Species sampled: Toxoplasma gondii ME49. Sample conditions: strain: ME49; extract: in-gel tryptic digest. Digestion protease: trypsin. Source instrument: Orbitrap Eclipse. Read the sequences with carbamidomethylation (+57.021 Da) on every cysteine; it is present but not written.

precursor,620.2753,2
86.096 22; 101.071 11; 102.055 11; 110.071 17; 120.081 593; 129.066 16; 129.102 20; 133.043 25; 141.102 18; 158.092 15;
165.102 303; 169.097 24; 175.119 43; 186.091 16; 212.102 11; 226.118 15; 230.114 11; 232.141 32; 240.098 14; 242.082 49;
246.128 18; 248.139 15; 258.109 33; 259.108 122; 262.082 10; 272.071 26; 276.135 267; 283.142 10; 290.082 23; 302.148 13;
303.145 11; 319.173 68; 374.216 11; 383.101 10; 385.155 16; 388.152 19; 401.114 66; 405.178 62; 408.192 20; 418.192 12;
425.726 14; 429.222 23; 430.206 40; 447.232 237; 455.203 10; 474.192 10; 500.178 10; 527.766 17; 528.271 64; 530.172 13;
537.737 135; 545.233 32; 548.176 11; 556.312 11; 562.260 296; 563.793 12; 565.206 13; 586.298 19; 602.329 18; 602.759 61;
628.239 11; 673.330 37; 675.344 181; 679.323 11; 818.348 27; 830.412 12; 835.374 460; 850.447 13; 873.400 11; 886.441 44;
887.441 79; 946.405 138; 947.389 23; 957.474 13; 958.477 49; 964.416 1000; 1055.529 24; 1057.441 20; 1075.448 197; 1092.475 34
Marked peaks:
y1 +R: 175.119
y2 +G: 232.141
y3 +S: 319.173
y4 +Q: 447.232
y5 +D: 562.260
y6 +I: 675.344
y7 +C: 835.374
y7++: 418.192
y8 +E: 964.416
y9 +Q: 1092.475
b2 +FQ: 276.135
b3 +E: 405.178
b4 +C: 565.206
y1-NH3: 158.092
y3-NH3: 302.148
y4-H2O: 429.222
y4-NH3: 430.206
y5-NH3: 545.233
y7-NH3: 818.348
y8-H2O: 946.405
y8-NH3: 947.389
y9-NH3: 1075.448
y9-H2O++: 537.737
b2-NH3: 259.108
b3-NH3: 388.152
b4-NH3: 548.176
a2: 248.139
int QE-CO: 230.114
int QE-H2O: 240.098
int QE: 258.109
int EC-H2O: 272.071
int EC: 290.082
Imm-L/I: 86.096
Imm-Q: 101.071
Imm-E: 102.055
Imm-F: 120.081
Imm-C(cam): 133.043
Suggested sequence: FQECIDQSGR
ID confidence: near certain
Calculated monoisotopic mass: 1238.5350 Da
Explained intensity: 77%
Organism: Toxoplasma gondii
Residues whose order the peaks leave open: none